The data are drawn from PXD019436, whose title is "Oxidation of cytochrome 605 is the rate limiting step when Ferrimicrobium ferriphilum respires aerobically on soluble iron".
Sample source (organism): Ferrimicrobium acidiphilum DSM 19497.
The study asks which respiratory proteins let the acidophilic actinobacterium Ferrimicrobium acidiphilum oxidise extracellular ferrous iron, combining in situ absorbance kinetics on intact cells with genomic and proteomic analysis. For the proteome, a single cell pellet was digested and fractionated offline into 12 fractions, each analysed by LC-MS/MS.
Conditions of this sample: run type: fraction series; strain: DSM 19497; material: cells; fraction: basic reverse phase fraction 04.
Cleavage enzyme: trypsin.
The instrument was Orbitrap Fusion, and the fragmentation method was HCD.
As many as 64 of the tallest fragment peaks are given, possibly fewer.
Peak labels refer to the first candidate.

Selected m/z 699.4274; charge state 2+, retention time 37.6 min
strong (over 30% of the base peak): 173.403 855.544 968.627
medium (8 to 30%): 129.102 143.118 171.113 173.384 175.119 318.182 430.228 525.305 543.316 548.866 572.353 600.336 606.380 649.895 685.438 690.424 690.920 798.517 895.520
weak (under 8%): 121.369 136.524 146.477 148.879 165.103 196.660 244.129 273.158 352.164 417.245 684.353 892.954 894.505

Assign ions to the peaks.
int LG-CO 143.118, int LG 171.113, y1 175.119, int DK 244.129, b4 430.228, b5-H2O 525.305, b5 543.316, y10²⁺ 548.866, y5 572.353, b6 600.336, y11²⁺ 606.380, y12²⁺ 649.895, y6 685.438, parent-H2O²⁺ 690.424, parent-NH3²⁺ 690.920, y7 798.517, y8 855.544, y9 968.627

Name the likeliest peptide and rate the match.
VSDKLGLLNALVR
Confidence: 0.99

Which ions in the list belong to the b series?
b4, b5 and b6.

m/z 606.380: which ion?
m/z 606.380 corresponds to y11²⁺, i.e. the last 11 residues (DKLGLLNALVR), charge 2+.